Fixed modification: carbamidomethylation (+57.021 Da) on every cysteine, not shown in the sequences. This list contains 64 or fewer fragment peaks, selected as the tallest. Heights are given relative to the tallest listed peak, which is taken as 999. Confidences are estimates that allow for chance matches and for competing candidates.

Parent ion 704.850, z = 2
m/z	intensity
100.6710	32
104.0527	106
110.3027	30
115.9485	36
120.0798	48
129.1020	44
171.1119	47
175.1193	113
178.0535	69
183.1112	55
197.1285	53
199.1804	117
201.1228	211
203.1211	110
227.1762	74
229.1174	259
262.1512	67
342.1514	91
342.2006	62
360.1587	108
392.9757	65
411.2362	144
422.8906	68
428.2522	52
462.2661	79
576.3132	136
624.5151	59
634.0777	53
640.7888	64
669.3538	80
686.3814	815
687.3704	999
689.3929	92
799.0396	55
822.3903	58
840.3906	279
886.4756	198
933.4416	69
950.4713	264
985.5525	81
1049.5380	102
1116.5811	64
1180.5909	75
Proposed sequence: EVMVNM(+15.99)LNSLSR, probability 0.99
Modified residues: oxidation on M6 | Chemical formula: C57H101N17O20S2 | Calculated mass: 1407.6850 Da | Intensity explained: 37% | Cleavages seen: 8 of 11 | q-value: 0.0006 | Taxon: Homo sapiens | Precursor neutral mass: 1407.685 Da | Order not fixed by the main ion series: E1-V2, N5-M6, S9-L10
Peak identities:
104.0527	immonium M
175.1193	y1
201.1228	a2
229.1174	b2
262.1512	y2
342.1514	b3-H2O
360.1587	b3
428.2522	int LNSL
462.2661	y4
576.3132	y5
689.3929	y6
886.4756	y8-CH4SO
933.4416	y8-NH3
950.4713	y8
1049.5380	y9
1116.5811	y10-CH4SO
1180.5909	y10

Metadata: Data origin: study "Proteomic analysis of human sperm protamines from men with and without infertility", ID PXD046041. Sample from Homo sapiens. Sample conditions: material: sperm; extract: acid-extracted protamines, gel bands of protamine 1 and 2. Proteolysis: trypsin. The instrument was Orbitrap Fusion Lumos.